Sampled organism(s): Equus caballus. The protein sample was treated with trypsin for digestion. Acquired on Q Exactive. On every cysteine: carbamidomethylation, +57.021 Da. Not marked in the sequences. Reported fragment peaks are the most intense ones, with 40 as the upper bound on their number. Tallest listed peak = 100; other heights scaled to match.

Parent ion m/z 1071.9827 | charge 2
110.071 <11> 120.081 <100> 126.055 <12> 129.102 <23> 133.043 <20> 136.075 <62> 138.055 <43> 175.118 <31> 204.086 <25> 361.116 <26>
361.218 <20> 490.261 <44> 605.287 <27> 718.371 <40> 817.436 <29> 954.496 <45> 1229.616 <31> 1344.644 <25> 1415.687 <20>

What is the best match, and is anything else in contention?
{"YGFCEAADQFHVLDEVSR": "almost certain"}

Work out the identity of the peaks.
175.118 y(1), 361.218 y(3), 490.261 y(4), 605.287 y(5), 718.371 y(6), 817.436 y(7), 954.496 y(8), 1229.616 y(10), 1344.644 y(11), 1415.687 y(12), 361.116 CEA internal, 110.071 immonium H, 120.081 immonium F, 133.043 immonium C(cam), 136.075 immonium Y

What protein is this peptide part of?
TNF receptor associated factor 2 (C8G, F6Y0C1), residues 647 to 664.

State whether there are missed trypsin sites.
Zero.

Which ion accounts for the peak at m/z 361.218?
The peak at m/z 361.218 comes from y(3), that is, the last 3 residues (VSR), charge 1+.